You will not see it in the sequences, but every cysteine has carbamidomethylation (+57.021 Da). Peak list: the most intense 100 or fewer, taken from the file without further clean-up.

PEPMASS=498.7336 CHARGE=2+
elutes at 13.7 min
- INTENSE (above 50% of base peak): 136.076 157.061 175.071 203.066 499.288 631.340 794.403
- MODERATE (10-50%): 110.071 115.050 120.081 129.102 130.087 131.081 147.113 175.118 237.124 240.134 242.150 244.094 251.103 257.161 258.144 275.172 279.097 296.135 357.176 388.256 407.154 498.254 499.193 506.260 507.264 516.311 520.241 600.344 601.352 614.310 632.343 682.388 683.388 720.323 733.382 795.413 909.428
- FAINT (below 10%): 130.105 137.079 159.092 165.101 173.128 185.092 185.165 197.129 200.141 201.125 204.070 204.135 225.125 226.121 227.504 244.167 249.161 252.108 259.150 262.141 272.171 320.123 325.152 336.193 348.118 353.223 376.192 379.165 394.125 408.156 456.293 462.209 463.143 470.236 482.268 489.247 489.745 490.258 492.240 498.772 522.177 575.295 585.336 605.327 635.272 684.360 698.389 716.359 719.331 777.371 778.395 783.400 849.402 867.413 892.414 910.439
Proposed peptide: SDYDQLQK
Match probability: 99%
Mods: none
Error: -3.4 ppm
From protein: Desmoplakin (DSP, E1BKT9)
Position in protein: 1147-1154
Species: Bos taurus
Order taken from the database: none
Peak assignments:
147.113,y1+ +K
275.172,y2+ +Q
388.256,y3+ +L
516.311,y4+ +Q
631.340,y5+ +D
794.403,y6+ +Y
909.428,y7+ +D
203.066,b2+ +SD
129.102,y1-H2O+
130.087,y1-NH3+
257.161,y2-H2O+
258.144,y2-NH3+
614.310,y5-NH3+
777.371,y6-NH3+
892.414,y7-NH3+
348.118,b3-H2O+
463.143,b4-H2O+
175.071,a2+
242.150,int. QL
244.094,int. DQ
251.103,int. DY-CO
279.097,int. DY
357.176,int. DQL
394.125,int. DYD
407.154,int. YDQ
520.241,int. YDQL
136.076,imm. Y
130.105,y1-H2O+ isotope
137.079,imm. Y isotope
204.070,b2+ isotope
252.108,int. DY-CO isotope
259.150,y2-NH3+ isotope
408.156,int. YDQ isotope
632.343,y5+ isotope
795.413,y6+ isotope
910.439,y7+ isotope

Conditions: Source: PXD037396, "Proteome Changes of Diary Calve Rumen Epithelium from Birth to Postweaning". Material from Bos taurus was analysed. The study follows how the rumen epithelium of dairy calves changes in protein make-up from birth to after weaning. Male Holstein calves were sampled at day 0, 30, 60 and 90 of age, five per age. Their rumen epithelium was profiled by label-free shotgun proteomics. Conditions of this sample: strain: Holstein; material: rumen epithelium. For digestion, trypsin was used. These are HCD spectra acquired on Q Exactive HF.